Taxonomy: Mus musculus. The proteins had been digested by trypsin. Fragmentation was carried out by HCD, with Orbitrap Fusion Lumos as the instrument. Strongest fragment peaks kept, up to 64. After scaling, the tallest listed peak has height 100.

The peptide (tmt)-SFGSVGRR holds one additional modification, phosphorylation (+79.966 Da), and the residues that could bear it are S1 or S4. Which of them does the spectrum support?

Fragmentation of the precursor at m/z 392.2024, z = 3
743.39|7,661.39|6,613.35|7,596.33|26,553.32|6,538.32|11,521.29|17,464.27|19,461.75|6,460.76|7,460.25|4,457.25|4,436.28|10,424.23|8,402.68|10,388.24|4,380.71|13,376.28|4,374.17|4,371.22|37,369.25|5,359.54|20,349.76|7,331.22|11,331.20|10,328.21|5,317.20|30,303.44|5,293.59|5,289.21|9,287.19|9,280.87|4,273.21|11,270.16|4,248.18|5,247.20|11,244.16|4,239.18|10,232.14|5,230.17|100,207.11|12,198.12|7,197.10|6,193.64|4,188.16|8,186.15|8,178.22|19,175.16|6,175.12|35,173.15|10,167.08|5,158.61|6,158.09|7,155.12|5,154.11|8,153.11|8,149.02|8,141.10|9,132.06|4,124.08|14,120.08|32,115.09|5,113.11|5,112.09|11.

Judged by b1+ at 317.20, b2+ at 464.27 and b3+ at 521.29, the fit is to S4 and not to S1. The peptide is (tmt)-SFGS(ph)VGRR; the site is S4.

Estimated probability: 99%
Annotated peaks:
175.12: y1+ +R
331.22: y2+ +R
388.24: y3+ +G
244.16: y4++ +V
317.20: b1+ +(tmt)-S
464.27: b2+ +F
521.29: b3+ +G
158.09: y1-NH3+
371.22: y3-NH3+
613.35: y6-H3PO4+
380.71: y7-H3PO4++
289.21: a1+
436.28: a2+
359.54: p-H3PO4+++
112.09: immonium R-NH3
120.08: immonium F
230.17: whole tag